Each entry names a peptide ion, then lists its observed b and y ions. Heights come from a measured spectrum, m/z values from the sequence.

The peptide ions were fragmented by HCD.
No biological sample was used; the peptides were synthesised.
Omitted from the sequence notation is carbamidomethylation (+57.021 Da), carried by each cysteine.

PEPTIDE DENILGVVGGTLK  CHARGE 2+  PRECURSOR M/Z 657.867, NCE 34
147.11 (rel. 18) "y(1)"
245.08 (rel. 55) "b(2)"
260.20 (rel. 12) "y(2)"
359.12 (rel. 100) "b(3)"
361.24 (rel. 7) "y(3)"
418.27 (rel. 9) "y(4)"
472.20 (rel. 26) "b(4)"
475.29 (rel. 32) "y(5)"
574.36 (rel. 27) "y(6)"
585.29 (rel. 3) "b(5)"
642.31 (rel. 2) "b(6)"
673.42 (rel. 8) "y(7)"
730.45 (rel. 68) "y(8)"
741.38 (rel. 2) "b(7)"
843.53 (rel. 58) "y(9)"
956.61 (rel. 5) "y(10)"
1070.66 (rel. 2) "y(11)"

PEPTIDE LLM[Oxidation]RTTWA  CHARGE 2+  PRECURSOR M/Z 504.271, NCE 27
227.18 (rel. 30) "b(2)"
276.13 (rel. 31) "y(2)"
366.71 (rel. 6) "b(6)++"
374.21 (rel. 3) "b(3)"
377.18 (rel. 2) "y(3)"
447.73 (rel. 20) "y(7)++"
459.75 (rel. 21) "b(7)++"
530.31 (rel. 4) "b(4)"
631.36 (rel. 8) "b(5)"
634.33 (rel. 14) "y(5)"
732.41 (rel. 87) "b(6)"
781.37 (rel. 100) "y(6)"
894.45 (rel. 28) "y(7)"
918.49 (rel. 11) "b(7)"

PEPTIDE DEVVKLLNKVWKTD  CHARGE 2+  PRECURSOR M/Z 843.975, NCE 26
235.09 (rel. 3) "y(2)"
245.08 (rel. 24) "b(2)"
344.15 (rel. 49) "b(3)"
363.19 (rel. 34) "y(3)"
443.21 (rel. 19) "b(4)"
549.27 (rel. 28) "y(4)"
569.85 (rel. 1) "b(10)++"
571.31 (rel. 3) "b(5)"
622.87 (rel. 13) "y(10)++"
648.34 (rel. 6) "y(5)"
662.88 (rel. 11) "b(11)++"
672.41 (rel. 15) "y(11)++"
684.39 (rel. 20) "b(6)"
721.94 (rel. 13) "y(12)++"
726.93 (rel. 100) "b(12)++"
776.43 (rel. 6) "y(6)"
777.46 (rel. 64) "b(13)++"
786.46 (rel. 28) "y(13)++"
797.48 (rel. 11) "b(7)"
890.47 (rel. 14) "y(7)"
911.52 (rel. 3) "b(8)"
1003.56 (rel. 15) "y(8)"
1039.61 (rel. 5) "b(9)"
1116.64 (rel. 16) "y(9)"
1138.68 (rel. 19) "b(10)"
1244.74 (rel. 9) "y(10)"
1324.76 (rel. 7) "b(11)"
1343.80 (rel. 2) "y(11)"

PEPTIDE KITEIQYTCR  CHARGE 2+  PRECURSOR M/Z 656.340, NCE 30
175.12 (rel. 5) "y(1)"
242.19 (rel. 9) "b(2)"
335.15 (rel. 3) "y(2)"
343.23 (rel. 3) "b(3)"
436.20 (rel. 5) "y(3)"
472.28 (rel. 3) "b(4)"
585.36 (rel. 4) "b(5)"
599.26 (rel. 13) "y(4)"
713.42 (rel. 2) "b(6)"
727.32 (rel. 28) "y(5)"
840.40 (rel. 24) "y(6)"
876.48 (rel. 1) "b(7)"
969.45 (rel. 18) "y(7)"
1070.49 (rel. 100) "y(8)"
1183.58 (rel. 26) "y(9)"

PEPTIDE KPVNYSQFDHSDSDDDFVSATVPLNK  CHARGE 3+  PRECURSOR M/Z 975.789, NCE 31
147.11 (rel. 5) "y(1)"
226.15 (rel. 7) "b(2)"
261.16 (rel. 33) "y(2)"
325.22 (rel. 5) "b(3)"
374.24 (rel. 8) "y(3)"
471.29 (rel. 100) "y(4)"
570.36 (rel. 6) "y(5)"
602.33 (rel. 4) "b(5)"
608.79 (rel. 4) "b(10)++"
652.31 (rel. 6) "b(11)++"
671.41 (rel. 4) "y(6)"
709.82 (rel. 6) "b(12)++"
742.45 (rel. 4) "y(7)"
753.34 (rel. 2) "b(13)++"
810.85 (rel. 4) "b(14)++"
817.42 (rel. 3) "b(7)"
829.48 (rel. 14) "y(8)"
868.36 (rel. 7) "b(15)++"
925.88 (rel. 30) "b(16)++"
928.55 (rel. 3) "y(9)"
964.49 (rel. 4) "b(8)"
981.44 (rel. 1) "y(18)++"
999.41 (rel. 25) "b(17)++"
1048.95 (rel. 18) "b(18)++"
1079.52 (rel. 10) "b(9)"
1092.46 (rel. 4) "b(19)++"
1119.00 (rel. 5) "y(20)++"
1127.98 (rel. 3) "b(20)++"
1178.50 (rel. 3) "b(21)++"
1190.64 (rel. 2) "y(11)"
1216.57 (rel. 3) "b(10)"
1228.04 (rel. 2) "b(22)++"
1305.67 (rel. 2) "y(12)"
1507.73 (rel. 2) "y(14)"

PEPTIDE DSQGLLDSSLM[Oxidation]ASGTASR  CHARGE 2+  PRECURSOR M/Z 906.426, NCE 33
175.12 (rel. 13) "y(1)"
203.07 (rel. 11) "b(2)"
262.15 (rel. 15) "y(2)"
331.12 (rel. 10) "b(3)"
333.19 (rel. 16) "y(3)"
388.15 (rel. 100) "b(4)"
434.24 (rel. 9) "y(4)"
455.23 (rel. 9) "y(9)++"
491.26 (rel. 39) "y(5)"
501.23 (rel. 38) "b(5)"
578.29 (rel. 45) "y(6)"
614.31 (rel. 10) "b(6)"
649.33 (rel. 51) "y(7)"
656.31 (rel. 1) "y(13)++"
729.34 (rel. 2) "b(7)"
796.36 (rel. 37) "y(8)"
816.37 (rel. 2) "b(8)"
909.45 (rel. 20) "y(9)"
996.48 (rel. 32) "y(10)"
1083.51 (rel. 52) "y(11)"
1198.54 (rel. 82) "y(12)"
1311.62 (rel. 62) "y(13)"
1321.59 (rel. 2) "b(13)"
1424.70 (rel. 6) "y(14)"
1481.73 (rel. 12) "y(15)"

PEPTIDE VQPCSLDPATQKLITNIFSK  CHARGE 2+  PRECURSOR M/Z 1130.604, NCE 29
228.13 (rel. 9) "b(2)"
234.14 (rel. 3) "y(2)"
381.21 (rel. 9) "y(3)"
494.30 (rel. 2) "y(4)"
608.34 (rel. 3) "y(5)"
685.33 (rel. 2) "b(6)"
709.39 (rel. 9) "y(6)"
730.93 (rel. 8) "y(13)++"
800.36 (rel. 6) "b(7)"
822.47 (rel. 3) "y(7)"
826.94 (rel. 2) "b(15)++"
888.50 (rel. 2) "y(16)++"
935.56 (rel. 4) "y(8)"
968.51 (rel. 2) "y(17)++"
1014.04 (rel. 1) "b(18)++"
1017.04 (rel. 100) "y(18)++"
1063.65 (rel. 3) "y(9)"
1081.07 (rel. 2) "y(19)++"
1191.71 (rel. 1) "y(10)"
1292.76 (rel. 3) "y(11)"
1460.85 (rel. 38) "y(13)"
1551.82 (rel. 2) "b(14)"
1575.87 (rel. 8) "y(14)"
1652.87 (rel. 2) "b(15)"
1688.96 (rel. 1) "y(15)"
1775.99 (rel. 2) "y(16)"

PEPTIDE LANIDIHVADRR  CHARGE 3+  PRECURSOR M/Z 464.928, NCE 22
166.11 (rel. 2) "y(2)++"
185.13 (rel. 16) "b(2)"
299.17 (rel. 4) "b(3)"
331.22 (rel. 3) "y(2)"
433.75 (rel. 6) "y(7)++"
491.26 (rel. 14) "y(8)++"
547.81 (rel. 12) "y(9)++"
604.83 (rel. 100) "y(10)++"
640.35 (rel. 49) "y(11)++"